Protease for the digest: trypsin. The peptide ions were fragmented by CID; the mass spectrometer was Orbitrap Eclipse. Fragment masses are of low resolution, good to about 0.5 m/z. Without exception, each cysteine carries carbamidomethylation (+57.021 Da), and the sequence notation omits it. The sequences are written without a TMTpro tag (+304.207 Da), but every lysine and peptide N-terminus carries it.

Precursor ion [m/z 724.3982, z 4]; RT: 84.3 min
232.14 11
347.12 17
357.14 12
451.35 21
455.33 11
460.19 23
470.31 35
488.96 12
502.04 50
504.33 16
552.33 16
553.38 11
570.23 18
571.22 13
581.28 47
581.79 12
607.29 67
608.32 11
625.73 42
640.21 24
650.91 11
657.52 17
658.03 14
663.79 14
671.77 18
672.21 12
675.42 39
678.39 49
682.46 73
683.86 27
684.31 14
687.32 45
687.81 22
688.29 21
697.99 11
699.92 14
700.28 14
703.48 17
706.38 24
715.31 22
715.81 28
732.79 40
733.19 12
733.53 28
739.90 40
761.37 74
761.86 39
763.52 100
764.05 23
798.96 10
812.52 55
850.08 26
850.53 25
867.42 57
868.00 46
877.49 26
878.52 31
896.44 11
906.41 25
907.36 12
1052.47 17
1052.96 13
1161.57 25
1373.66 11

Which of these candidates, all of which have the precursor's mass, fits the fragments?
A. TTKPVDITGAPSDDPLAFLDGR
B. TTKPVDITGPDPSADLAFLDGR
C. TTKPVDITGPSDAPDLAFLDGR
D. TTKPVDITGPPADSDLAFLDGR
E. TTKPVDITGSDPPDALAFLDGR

TTKPVDITGPDPSADLAFLDGR, option B. Number of matched b and y ions: 15 for A, 19 for B, 16 for C, 15 for D and 15 for E.

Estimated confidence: very high, 99%
Annotated peaks:
  761.37 b9++
  682.46 b7++
  607.29 y5
  867.42 b11++
  678.39 y6
  581.28 y11++
  687.32 y13++
  625.73 b6++
  732.79 b8++
  470.31 b3++
  715.81 y14++
  906.41 y8
  1161.57 y11
  460.19 y4
  1052.47 b15++
  347.12 y3
  907.36 y8 isotope
  608.32 y5 isotope
  232.14 y2
  1373.66 y13